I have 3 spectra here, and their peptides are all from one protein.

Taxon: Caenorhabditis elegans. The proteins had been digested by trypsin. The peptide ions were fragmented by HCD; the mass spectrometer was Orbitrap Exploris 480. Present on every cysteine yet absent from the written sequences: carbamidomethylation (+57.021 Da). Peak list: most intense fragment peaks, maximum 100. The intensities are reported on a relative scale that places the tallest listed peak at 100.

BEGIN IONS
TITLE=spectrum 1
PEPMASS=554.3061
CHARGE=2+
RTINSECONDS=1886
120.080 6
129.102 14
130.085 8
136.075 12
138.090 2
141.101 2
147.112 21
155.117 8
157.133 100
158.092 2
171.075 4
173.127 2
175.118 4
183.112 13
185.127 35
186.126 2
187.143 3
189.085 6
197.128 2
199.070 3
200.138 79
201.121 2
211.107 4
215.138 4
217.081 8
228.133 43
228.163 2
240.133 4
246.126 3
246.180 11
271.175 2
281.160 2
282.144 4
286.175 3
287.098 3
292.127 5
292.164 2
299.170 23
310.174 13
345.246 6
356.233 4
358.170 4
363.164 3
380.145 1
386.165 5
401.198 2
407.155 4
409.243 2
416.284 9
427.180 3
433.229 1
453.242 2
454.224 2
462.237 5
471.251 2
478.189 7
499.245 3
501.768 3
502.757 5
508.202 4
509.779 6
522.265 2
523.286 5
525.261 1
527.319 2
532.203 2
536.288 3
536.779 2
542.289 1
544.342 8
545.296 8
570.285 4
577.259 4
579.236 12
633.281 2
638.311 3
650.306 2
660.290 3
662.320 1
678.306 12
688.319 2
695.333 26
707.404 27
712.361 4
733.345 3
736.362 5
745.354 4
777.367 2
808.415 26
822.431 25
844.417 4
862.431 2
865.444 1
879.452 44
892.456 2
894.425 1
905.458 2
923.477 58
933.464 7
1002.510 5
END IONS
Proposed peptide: ALTDYQAVVK - 0.99
Annotation: 129.102 y1-H2O | 130.085 y1-NH3 | 136.075 imm Y | 147.112 y1 | 157.133 a2 | 185.127 b2 | 187.143 int. LT-CO | 189.085 int. TD-CO | 197.128 int. LT-H2O | 199.070 int. TD-H2O | 215.138 int. LT | 217.081 int. TD | 246.180 y2 | 286.175 b3 | 292.127 int. YQ | 299.170 int. QAV | 345.246 y3 | 363.164 int. YQA | 380.145 int. TDY | 401.198 b4 | 407.155 int. DYQ | 416.284 y4 | 453.242 y8-H2O^2 | 478.189 int. DYQA | 508.202 int. TDYQ | 509.779 y9-H2O^2 | 527.319 y5-NH3 | 544.342 y5 | 545.296 prec-H2O^2 | 707.404 y6 | 745.354 b7-H2O | 822.431 y7 | 844.417 b8-H2O | 862.431 b8 | 923.477 y8

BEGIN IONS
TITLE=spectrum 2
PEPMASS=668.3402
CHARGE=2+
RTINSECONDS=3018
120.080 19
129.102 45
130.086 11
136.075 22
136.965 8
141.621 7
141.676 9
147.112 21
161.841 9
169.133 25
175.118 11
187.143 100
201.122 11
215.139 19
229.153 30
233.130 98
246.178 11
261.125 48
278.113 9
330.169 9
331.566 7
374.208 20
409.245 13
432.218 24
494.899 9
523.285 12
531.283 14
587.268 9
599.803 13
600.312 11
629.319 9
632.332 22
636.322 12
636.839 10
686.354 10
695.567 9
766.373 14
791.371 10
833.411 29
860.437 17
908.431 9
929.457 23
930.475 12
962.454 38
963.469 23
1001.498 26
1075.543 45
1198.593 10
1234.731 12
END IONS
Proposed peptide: M(+15.99)LLEFYNYVK - 0.90
Annotation: 120.080 imm F | 129.102 y1-H2O | 130.086 y1-NH3 | 136.075 imm Y | 147.112 y1 | 229.153 y2-NH3 | 233.130 a2 | 246.178 y2 | 261.125 b2 | 278.113 int. YN | 374.208 b3 | 409.245 y3 | 523.285 y4 | 686.354 y5 | 833.411 y6 | 962.454 y7 | 1075.543 y8

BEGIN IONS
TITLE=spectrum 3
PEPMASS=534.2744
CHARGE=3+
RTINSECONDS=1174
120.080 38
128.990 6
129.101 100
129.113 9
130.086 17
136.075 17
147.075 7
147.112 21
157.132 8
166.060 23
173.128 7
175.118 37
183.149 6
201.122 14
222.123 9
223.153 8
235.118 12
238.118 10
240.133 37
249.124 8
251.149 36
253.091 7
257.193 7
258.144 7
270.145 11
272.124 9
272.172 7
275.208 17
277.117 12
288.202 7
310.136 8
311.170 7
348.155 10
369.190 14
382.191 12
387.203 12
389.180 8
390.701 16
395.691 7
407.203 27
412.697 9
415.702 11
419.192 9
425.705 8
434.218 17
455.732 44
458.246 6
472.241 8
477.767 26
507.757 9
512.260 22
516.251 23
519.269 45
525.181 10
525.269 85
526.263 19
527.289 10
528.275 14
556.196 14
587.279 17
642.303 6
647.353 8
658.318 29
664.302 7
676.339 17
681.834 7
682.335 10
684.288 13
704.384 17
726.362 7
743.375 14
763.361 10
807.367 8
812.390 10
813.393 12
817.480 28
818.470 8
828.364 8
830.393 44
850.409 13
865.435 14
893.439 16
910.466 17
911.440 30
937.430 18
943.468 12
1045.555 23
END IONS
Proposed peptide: (-17.03)-QKFEAAISTDHDKK - 0.90
Annotation: 120.080 imm F | 129.101 y1-H2O | 130.086 y1-NH3 | 147.112 y1 | 222.123 b2-H2O | 240.133 b2 | 272.124 int. EAA | 275.208 y2 | 348.155 int. FEA | 369.190 b3-H2O | 387.203 b3 | 415.702 y7^2 | 419.192 int. FEAA | 472.241 y8^2 | 507.757 y9^2 | 516.251 b4 | 527.289 y4 | 528.275 prec-H2O^3 | 587.279 b5 | 658.318 b6 | 743.375 y6 | 812.390 y7-H2O | 830.393 y7 | 943.468 y8

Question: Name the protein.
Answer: Serine/threonine-protein phosphatase 5 (pph-5, Q9NES8).

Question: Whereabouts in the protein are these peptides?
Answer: ALTDYQAVVK (115-124), QKFEAAISTDHDKK (146-159), MLLEFYNYVK (211-220).

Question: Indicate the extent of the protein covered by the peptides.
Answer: Of the 496 residues in the protein, the peptides cover 34, or 7%.